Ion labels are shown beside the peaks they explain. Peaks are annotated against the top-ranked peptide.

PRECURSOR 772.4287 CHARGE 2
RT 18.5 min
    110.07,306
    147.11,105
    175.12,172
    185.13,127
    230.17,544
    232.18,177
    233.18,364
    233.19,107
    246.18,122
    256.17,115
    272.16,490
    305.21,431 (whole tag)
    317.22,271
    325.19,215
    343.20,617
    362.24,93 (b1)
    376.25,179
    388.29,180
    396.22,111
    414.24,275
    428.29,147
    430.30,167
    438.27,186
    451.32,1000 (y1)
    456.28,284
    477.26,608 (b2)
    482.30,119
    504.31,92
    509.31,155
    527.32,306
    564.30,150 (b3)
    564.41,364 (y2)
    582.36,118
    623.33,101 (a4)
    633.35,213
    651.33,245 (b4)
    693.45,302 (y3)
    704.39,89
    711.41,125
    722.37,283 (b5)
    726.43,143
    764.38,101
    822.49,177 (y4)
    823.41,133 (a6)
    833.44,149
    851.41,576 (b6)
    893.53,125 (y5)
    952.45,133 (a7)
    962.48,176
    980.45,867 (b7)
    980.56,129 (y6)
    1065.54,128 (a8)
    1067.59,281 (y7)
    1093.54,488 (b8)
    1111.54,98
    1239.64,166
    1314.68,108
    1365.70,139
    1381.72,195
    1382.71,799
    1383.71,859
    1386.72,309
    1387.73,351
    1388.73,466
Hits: {"(tmtpro)-GDSSAEELK(tmtpro)": 0.99}
Elemental formula: C53[13C]14H112N12[15N]4O24 | Precursor mass error: +2.7 ppm | Explained intensity: 39% | Bonds covered: 8 of 8 | Precursor neutral mass: 1542.843 Da | Residues the ladder does not order: none
Looks chimeric with: (tmtpro)-AQEAEEMK(tmtpro), charge 2, m/z 772.42; its peaks: 504.31 b2; 582.36 y2; 633.35 b3; 704.39 b4; 711.41 y3; 833.44 b5; 962.48 b6

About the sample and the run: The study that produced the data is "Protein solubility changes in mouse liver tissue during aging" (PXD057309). Species of origin: Mus musculus. Sample conditions: run type: fraction series; material: liver; fraction: 15. Peptides were produced with trypsin as the protease. Fragmentation by HCD; spectra measured on Orbitrap Exploris 480.